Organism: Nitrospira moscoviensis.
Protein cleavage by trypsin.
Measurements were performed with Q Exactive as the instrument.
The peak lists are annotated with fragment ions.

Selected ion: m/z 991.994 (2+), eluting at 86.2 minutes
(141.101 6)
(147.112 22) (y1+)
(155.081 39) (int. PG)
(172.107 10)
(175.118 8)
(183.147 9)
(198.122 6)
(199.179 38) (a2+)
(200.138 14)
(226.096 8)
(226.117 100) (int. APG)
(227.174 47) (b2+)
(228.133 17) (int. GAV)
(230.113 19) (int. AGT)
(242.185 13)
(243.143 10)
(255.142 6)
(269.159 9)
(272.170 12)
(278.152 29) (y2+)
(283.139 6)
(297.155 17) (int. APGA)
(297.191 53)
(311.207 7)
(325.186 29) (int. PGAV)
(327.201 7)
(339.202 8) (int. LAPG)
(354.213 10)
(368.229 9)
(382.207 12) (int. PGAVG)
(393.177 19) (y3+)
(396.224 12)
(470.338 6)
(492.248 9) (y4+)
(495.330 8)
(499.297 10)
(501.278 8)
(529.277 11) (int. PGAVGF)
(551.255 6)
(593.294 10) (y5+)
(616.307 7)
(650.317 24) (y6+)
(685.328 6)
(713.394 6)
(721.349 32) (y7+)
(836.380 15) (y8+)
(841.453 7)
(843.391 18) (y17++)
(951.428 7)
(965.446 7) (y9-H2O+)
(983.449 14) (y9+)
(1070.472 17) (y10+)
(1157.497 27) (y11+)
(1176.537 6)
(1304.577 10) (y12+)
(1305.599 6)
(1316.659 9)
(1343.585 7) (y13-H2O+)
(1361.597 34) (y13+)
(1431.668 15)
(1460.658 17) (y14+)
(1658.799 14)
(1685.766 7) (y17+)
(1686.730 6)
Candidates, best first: {"LLAPGAVGFSSFDAGTVDMK": "confident"}
Matched intensity: 66%; Backbone bonds with an ion: 16 of 19; Species: Nitrospira moscoviensis; Order taken from the database: P4-A6